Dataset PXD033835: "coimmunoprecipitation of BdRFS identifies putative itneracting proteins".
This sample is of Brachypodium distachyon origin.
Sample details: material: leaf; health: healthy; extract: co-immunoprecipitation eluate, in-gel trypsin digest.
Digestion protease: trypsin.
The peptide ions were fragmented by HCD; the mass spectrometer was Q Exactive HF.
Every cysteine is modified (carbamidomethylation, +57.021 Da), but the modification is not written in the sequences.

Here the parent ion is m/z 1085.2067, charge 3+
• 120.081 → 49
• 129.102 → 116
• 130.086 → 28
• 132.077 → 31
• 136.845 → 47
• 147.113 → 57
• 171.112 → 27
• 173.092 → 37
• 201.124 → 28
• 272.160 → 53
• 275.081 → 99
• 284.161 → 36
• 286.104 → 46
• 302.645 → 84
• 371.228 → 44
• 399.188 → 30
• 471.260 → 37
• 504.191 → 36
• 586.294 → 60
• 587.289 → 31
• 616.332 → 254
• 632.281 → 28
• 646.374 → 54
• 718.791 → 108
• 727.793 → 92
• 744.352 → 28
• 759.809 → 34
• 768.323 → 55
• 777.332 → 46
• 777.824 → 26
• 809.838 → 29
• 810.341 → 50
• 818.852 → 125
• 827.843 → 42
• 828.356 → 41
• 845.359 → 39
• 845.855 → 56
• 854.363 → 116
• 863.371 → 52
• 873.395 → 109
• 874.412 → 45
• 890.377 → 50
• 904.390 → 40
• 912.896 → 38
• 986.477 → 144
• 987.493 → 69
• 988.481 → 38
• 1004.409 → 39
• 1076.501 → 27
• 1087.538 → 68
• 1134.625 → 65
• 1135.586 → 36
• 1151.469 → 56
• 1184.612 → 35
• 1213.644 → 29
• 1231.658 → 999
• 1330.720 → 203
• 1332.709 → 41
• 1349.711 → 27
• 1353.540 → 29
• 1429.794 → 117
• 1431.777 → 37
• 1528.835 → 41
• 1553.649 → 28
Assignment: NCTQKEENFSDTVTAVVVPPYIDSAEIVK
Assignment confidence: confident
Precursor mass error: +3.8 ppm | Backbone bonds with an ion: 16 of 28 | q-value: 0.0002 | Protein match: Aminotransferase class V domain-containing protein (BRADI_3g39750v3, A0A0Q3FGU5) | Position in protein: 403-431 | Measured neutral mass: 3252.598 Da
Assigned peaks: 120.081 = imm F | 129.102 = y1-H2O | 130.086 = y1-NH3 | 147.113 = y1 | 171.112 = internal AV | 173.092 = internal TA | 201.124 = internal TV | 272.160 = internal VTA | 275.081 = b2 | 371.228 = internal VTAV | 471.260 = internal PPYI | 504.191 = b4 | 616.332 = y11^2 | 632.281 = b5 | 646.374 = y6 | 718.791 = b12-H2O^2 | 727.793 = b12^2 | 768.323 = b13-H2O^2 | 777.332 = b13^2 | 818.852 = b14-H2O^2 | 827.843 = b14^2 | 854.363 = b15-H2O^2 | 863.371 = b15^2 | 890.377 = b7 | 904.390 = b16-NH3^2 | 912.896 = b16^2 | 1004.409 = b8 | 1151.469 = b9 | 1213.644 = y11-H2O | 1231.658 = y11 | 1330.720 = y12 | 1353.540 = b11 | 1429.794 = y13 | 1528.835 = y14 | 1553.649 = b13